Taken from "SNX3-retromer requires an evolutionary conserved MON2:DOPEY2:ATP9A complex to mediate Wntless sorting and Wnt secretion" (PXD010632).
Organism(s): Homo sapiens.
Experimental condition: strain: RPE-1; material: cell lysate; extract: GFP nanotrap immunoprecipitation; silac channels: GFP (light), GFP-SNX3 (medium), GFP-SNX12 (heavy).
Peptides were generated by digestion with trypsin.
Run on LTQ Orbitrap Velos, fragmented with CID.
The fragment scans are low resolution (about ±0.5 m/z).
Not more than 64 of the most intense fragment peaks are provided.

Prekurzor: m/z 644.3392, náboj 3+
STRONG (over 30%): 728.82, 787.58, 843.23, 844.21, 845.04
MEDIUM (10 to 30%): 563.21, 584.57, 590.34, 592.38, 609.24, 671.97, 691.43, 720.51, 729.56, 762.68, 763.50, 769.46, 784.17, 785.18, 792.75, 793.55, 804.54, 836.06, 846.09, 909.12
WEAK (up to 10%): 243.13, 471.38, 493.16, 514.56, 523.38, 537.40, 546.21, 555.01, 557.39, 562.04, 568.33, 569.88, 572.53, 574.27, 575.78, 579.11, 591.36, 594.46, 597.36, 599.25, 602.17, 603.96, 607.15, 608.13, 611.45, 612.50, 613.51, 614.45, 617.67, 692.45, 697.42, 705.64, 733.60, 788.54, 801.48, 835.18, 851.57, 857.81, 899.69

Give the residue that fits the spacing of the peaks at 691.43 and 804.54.
Gap 113.11: leucine or isoleucine (L/I), residue mass 113.08.

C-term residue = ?
Arginine, written R.

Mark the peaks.
592.38 = y5, 691.43 = y6 +V, 804.54 = y7 +I, 471.38 = y8^2 +H, 671.97 = y12^2, 728.82 = y13^2 +N, 843.23 = y15^2 +TQ, 787.58 = y7-17, 784.17 = b15^2 or y14-18^2, 692.45 = y6 13C, 788.54 = y7-17 13C

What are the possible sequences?
SGTTQNANESHIVVQALR(+6.02), firm